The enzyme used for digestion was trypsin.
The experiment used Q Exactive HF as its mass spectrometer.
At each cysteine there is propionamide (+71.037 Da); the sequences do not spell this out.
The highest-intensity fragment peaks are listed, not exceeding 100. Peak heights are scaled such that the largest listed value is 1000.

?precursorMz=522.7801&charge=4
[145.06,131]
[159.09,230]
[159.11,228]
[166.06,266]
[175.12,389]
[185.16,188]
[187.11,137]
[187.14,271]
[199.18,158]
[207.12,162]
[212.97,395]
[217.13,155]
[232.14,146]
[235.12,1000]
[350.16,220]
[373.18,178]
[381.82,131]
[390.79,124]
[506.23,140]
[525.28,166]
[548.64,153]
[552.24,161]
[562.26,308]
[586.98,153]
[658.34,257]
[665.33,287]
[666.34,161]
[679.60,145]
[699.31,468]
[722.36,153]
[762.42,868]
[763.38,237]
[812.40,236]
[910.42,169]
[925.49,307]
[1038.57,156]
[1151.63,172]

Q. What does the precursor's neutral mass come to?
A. Computed: 2087.091 Da. Method: (m/z − 1.00728) × 4.

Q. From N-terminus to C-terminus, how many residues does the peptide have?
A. 19 residues.

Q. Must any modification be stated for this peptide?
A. The answer is no.

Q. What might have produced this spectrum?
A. GSSVPHPFQLILLHNSEGR (99%)

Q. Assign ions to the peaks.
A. b2 145.06, y1 175.12, y2 232.14, y6^2 350.16, y5 562.26, y6 699.31, y13^2 762.42, y7 812.40, y8 925.49, y9 1038.57